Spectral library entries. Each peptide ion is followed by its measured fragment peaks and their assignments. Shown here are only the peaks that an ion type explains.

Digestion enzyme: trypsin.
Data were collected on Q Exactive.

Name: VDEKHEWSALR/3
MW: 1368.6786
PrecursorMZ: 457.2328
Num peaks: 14
158.093 15 y1-NH3
159.091 23 imm. W
175.119 100 y1
187.108 26 a2
215.103 11 b2
271.176 12 y2-NH3
288.202 12 y2
359.244 20 y3
446.272 56 y4
449.730 34 y7++
632.351 77 y5
743.379 16 y6-H2O
761.395 69 y6
898.452 56 y7
How sure: 0.99

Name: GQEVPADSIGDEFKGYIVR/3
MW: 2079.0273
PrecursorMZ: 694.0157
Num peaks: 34
120.081 27 imm. F
136.076 12 imm. Y
141.102 20 PA-CO internal
158.092 7 a2
169.061 50 b2-NH3
169.097 21 PA internal
169.133 6 VP-CO internal
173.128 9 SI-CO internal
175.119 27 y1
183.113 15 SI-H2O internal
186.087 100 b2
197.128 8 VP internal
201.123 22 SI internal
229.118 8 EV internal
274.187 8 y2
284.124 50 PAD internal
298.104 33 b3-NH3
315.130 71 b3
371.156 34 PADS internal
387.272 8 y3
397.171 8 b4-NH3
592.310 8 y10++
607.356 32 y5
692.368 12 y12++
735.454 15 y6
749.881 9 y13++
785.402 8 y14++
833.925 26 y15++
882.520 18 y7
1011.563 23 y8
1126.588 11 y9
1183.611 64 y10
1296.692 11 y11
1383.727 9 y12
How sure: 0.99

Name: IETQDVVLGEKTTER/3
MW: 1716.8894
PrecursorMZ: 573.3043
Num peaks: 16
158.093 9 y1-NH3
175.119 57 y1
215.139 100 a2
243.134 54 b2
345.139 29 TQD internal
416.217 13 GEKT internal
444.211 10 TQDV internal
467.257 12 y8++
506.260 13 y4
634.353 21 y5
820.415 62 y7
916.477 10 y8-NH3
933.503 52 y8
1032.573 30 y9
1131.639 10 y10
1246.670 14 y11
How sure: 0.99

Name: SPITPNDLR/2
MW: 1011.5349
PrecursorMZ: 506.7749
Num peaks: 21
157.097 71 a2
175.119 37 y1
183.149 35 PI-CO internal
185.091 45 b2
187.144 8 IT-CO internal
211.143 18 PI internal
212.102 6 PN internal
215.140 7 IT internal
280.165 20 b3-H2O
288.203 100 y2
298.175 7 b3
307.667 10 y5++
312.191 14 PIT internal
327.131 11 PND internal
381.213 8 b4-H2O
399.224 11 b4
428.175 10 TPND internal
597.294 7 y5-NH3
614.325 97 y5
715.374 69 y6
828.454 42 y7
How sure: 0.99